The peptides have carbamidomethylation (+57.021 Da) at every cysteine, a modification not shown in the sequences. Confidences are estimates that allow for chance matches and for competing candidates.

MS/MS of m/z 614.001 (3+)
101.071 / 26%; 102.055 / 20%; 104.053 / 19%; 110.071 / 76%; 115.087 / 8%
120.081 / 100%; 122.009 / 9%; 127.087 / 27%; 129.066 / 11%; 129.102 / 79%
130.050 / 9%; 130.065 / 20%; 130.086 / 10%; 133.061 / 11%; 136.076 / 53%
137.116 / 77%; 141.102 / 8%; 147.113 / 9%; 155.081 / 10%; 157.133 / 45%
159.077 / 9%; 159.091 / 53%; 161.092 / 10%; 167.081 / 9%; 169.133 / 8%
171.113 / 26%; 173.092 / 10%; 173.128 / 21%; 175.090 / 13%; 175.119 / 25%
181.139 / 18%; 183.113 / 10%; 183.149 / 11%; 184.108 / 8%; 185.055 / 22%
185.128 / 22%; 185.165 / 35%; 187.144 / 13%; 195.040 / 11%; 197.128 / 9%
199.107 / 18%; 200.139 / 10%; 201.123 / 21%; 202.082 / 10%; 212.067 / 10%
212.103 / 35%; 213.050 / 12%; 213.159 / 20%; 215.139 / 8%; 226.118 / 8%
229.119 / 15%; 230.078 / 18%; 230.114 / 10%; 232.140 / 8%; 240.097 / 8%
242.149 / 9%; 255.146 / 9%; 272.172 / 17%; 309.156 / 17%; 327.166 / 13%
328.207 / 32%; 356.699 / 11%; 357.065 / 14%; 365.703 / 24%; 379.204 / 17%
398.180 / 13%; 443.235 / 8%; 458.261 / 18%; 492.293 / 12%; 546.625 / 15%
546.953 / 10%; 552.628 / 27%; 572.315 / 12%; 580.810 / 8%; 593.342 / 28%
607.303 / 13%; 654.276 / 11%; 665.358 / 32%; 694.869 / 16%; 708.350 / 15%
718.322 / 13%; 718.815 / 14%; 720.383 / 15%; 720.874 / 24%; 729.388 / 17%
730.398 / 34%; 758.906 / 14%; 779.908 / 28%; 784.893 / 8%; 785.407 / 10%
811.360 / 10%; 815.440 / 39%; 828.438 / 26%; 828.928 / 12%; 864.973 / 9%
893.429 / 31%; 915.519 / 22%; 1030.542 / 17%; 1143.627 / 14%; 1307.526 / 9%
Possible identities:
1) LAPTQWLDGKHTIFGR | very strong
Calculated mass: 1838.9792 Da; Source protein: Peptidyl-prolyl cis-trans isomerase-like 1 (PPIL1, Q9Y3C6); Position in protein: 116-131; Species: Homo sapiens; Order taken from the database: L1-A2, G9-K10
Ions assigned: {"175.119": "y1", "232.140": "y2", "379.204": "y3", "492.293": "y4", "593.342": "y5", "730.398": "y6", "365.703": "y6++", "915.519": "y8", "458.261": "y8++", "1030.542": "y9", "1143.627": "y10", "572.315": "y10++", "665.358": "y11++", "729.388": "y12++", "779.908": "y13++", "828.438": "y14++", "552.628": "y14+++", "185.128": "b2", "356.699": "y6-H2O++", "720.383": "y12-H2O++", "720.874": "y12-NH3++", "157.133": "a2", "309.156": "internal PTQ-H2O", "327.166": "internal PTQ", "101.071": "Imm-Q", "110.071": "Imm-H", "120.081": "Imm-F", "159.091": "Imm-W"}

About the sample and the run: The sample was obtained from Homo sapiens. Conditions of this sample: strain: MCF-7; material: cell lysate; method: SILAC, Q Exactive; silac pair: MCF-7 vs MCF-7 control. Note that fragmentation was by HCD.